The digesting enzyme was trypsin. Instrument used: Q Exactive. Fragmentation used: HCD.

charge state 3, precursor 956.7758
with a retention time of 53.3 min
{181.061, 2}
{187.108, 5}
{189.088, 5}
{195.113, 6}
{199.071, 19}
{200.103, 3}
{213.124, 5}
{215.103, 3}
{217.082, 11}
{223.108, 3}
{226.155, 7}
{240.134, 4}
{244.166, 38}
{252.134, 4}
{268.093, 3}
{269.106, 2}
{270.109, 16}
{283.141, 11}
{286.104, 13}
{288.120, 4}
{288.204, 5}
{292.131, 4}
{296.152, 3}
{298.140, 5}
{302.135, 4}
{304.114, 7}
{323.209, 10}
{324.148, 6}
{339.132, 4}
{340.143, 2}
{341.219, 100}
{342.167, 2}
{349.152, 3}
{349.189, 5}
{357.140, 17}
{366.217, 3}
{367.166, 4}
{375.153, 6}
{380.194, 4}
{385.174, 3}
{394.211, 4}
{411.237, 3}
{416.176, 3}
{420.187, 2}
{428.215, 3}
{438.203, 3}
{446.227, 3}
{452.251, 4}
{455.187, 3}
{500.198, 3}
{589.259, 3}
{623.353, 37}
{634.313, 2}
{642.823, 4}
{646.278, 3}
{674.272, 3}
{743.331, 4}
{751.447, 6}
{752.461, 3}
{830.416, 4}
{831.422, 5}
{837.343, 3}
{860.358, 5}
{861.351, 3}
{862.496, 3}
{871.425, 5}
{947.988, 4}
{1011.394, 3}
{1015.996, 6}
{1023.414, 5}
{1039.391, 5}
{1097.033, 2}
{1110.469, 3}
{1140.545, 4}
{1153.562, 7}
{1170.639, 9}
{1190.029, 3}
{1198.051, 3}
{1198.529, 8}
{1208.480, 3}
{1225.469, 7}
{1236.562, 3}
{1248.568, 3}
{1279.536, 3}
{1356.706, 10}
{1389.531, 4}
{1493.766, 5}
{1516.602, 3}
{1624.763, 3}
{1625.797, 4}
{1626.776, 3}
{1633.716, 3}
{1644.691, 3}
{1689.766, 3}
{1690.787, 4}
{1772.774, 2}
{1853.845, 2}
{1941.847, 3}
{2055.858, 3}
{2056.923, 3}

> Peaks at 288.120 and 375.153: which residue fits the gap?
The distance between the peaks is 87.033, which fits the residue mass of serine (S), 87.032.

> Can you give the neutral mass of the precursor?
M = (m/z − 1.00728) × 3 = 2867.306 Da.

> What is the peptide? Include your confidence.
ASESVDSYGNSFMHWYQQKPGQPPK (0.99)

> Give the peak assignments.
- y2, 244.166
- y3, 341.219
- y6, 623.353
- y7, 751.447
- y10, 1170.639
- y11, 1356.706
- y12, 1493.766
- y18++, 1097.033
- y19++, 1140.545
- y20++, 1198.051
- b3, 288.120
- b4, 375.153
- y2-H2O, 226.155
- y3-H2O, 323.209
- y4-NH3, 452.251
- b3-H2O, 270.109
- b4-H2O, 357.140
- internal SV, 187.108
- internal SE-CO, 189.088
- internal PP, 195.113
- internal SE-H2O, 199.071
- internal VD, 215.103
- internal SE, 217.082
- internal MH, 269.106
- internal PGQ, 283.141
- internal SES-H2O, 286.104
- internal YQ, 292.131
- internal HW-CO, 296.152
- internal SVD, 302.135
- internal SES, 304.114
- internal HW, 324.148
- internal NSF, 349.152
- internal PGQP, 380.194
- internal QKPG, 411.237
- internal FMH, 416.176
- internal YQQ, 420.187
- internal MHW, 455.187

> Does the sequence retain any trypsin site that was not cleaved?
Zero missed sites.

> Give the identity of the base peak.
m/z 341.219 is labelled y3, which refers to the last 3 residues (PPK), charge 1+.

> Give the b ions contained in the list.
b3 and b4.

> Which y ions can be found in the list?
y2, y3, y6, y7, y10, y11, y12, y18, y19 and y20.